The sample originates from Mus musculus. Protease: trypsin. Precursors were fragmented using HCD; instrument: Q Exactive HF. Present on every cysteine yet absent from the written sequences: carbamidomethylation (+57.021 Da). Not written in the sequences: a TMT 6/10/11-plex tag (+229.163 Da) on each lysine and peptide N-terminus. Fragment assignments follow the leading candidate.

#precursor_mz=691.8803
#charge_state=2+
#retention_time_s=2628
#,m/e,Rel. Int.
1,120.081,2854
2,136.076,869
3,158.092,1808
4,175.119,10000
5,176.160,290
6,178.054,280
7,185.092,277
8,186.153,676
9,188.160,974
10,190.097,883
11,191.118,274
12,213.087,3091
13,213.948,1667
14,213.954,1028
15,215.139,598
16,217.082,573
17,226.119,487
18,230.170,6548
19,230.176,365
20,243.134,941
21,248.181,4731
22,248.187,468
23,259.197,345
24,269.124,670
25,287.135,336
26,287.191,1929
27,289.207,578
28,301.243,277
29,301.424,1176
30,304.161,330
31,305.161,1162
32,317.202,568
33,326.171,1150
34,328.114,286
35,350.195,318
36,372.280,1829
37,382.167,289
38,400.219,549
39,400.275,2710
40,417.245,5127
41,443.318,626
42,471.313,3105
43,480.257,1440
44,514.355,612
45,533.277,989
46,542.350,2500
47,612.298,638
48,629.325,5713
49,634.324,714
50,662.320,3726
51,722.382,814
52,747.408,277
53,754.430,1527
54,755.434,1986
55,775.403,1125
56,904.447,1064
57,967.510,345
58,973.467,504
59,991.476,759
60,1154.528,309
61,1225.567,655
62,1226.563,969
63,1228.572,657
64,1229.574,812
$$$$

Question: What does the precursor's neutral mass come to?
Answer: The calculation (m/z − 1.00728) × 2 returns 1381.746 Da.

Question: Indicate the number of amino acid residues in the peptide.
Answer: Its length is 11 residues.

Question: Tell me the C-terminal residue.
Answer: That is arginine (R).

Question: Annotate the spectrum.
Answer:
175.12 → y(1) +R
304.16 → y(2) +E
417.25 → y(3) +L
629.33 → y(5) +PD
287.19 → b(1) +G
400.28 → b(2) +L
471.31 → b(3) +A
542.35 → b(4) +A
754.43 → b(6) +PD
158.09 → y(1)-NH3
287.14 → y(2)-NH3
400.22 → y(3)-NH3
612.30 → y(5)-NH3
259.20 → a(1)
372.28 → a(2)
443.32 → a(3)
514.36 → a(4)
185.09 → PD-CO internal
213.09 → PD internal
215.14 → LE-CO internal
243.13 → LE internal
326.17 → PDL internal
328.11 → DPD internal
230.17 → cleaved tag

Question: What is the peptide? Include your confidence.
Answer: GLAAPDPDLER (99%)
Likely also present: SSEEIESAFR, charge 2, m/z 692.35; its peaks: y(4) 480.26, b(3) 533.28, b(4) 662.32, y(6) 722.38, b(5) 775.40, b(6) 904.45, b(7) 991.48